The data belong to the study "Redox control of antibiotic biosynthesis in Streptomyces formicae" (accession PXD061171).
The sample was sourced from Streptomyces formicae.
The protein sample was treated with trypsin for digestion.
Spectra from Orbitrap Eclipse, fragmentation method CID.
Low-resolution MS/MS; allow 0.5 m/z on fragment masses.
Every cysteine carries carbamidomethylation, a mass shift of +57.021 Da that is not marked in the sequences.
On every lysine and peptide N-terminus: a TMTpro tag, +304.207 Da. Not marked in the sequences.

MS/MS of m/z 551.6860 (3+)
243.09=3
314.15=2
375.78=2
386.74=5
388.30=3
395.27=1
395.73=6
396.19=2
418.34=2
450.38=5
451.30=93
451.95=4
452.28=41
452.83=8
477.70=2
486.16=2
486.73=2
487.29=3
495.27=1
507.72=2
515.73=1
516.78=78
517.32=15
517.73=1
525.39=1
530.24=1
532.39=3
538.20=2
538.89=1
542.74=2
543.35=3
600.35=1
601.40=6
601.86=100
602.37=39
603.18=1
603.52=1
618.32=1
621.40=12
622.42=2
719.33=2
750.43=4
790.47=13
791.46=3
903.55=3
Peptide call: LSLTALEAVK (0.99)
PTMs: only the fixed ones; Elemental formula: C63[13C]14H135N13[15N]4O21; Precursor error: -0.5 ppm; Intensity explained: 68%; Cleavages seen: 5 of 9; Protein: Glycolate dehydrogenase, subunit GlcD (KY5_3065c, A0A291Q9D2); Position in protein: 323-332; Organism: Streptomyces formicae
Annotation:
- 375.78: y4++
- 386.74: b5-H2O++
- 395.73: b5++
- 418.34: b1
- 451.30: y1
- 487.29: b2-H2O
- 516.78: b7++
- 532.39: y2-H2O
- 543.35: b8-H2O++
- 601.86: b9++
- 621.40: y3
- 622.42: y3 isotope
- 750.43: y4
- 790.47: b5
- 791.46: b5 isotope
- 903.55: b6